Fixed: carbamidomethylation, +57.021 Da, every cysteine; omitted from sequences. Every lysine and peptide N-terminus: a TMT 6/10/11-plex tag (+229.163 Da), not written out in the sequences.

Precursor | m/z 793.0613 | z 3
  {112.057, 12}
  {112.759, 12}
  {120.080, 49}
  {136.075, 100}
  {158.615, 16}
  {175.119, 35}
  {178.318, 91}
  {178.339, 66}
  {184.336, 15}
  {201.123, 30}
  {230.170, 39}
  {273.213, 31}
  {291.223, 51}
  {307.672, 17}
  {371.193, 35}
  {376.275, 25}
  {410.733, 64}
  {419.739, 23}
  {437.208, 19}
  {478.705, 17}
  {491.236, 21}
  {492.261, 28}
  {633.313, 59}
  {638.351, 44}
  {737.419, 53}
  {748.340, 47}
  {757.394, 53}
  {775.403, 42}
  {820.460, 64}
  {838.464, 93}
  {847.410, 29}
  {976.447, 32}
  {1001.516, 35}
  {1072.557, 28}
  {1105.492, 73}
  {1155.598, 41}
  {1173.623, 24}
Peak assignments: 120.080 -> imm F; 136.075 -> imm Y; 175.119 -> y1; 201.123 -> int VT; 230.170 -> whole tag; 491.236 -> y4; 633.313 -> y6; 638.351 -> b4; 737.419 -> b5; 748.340 -> y7; 820.460 -> b6-H2O; 838.464 -> b6; 847.410 -> y8; 976.447 -> y9; 1001.516 -> b7; 1072.557 -> b8; 1105.492 -> y10; 1155.598 -> b9-H2O; 1173.623 -> b9
Sequence: GFGFVTYATVEEVDAAMNAR - almost certain
PTMs: only the fixed ones | Molecular formula: C103[13C]4H162N25[15N]O33S | Precursor mass error: -0.1 ppm | Measured neutral mass: 2376.162 Da | Order taken from the database: G1-F4, M17-A19

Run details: Sample organism: Homo sapiens. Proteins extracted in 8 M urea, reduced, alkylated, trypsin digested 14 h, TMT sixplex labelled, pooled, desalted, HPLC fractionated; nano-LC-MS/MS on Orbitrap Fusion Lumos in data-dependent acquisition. The proteins were cleaved with trypsin. Fragmentation by HCD; spectra measured on Orbitrap Fusion Lumos.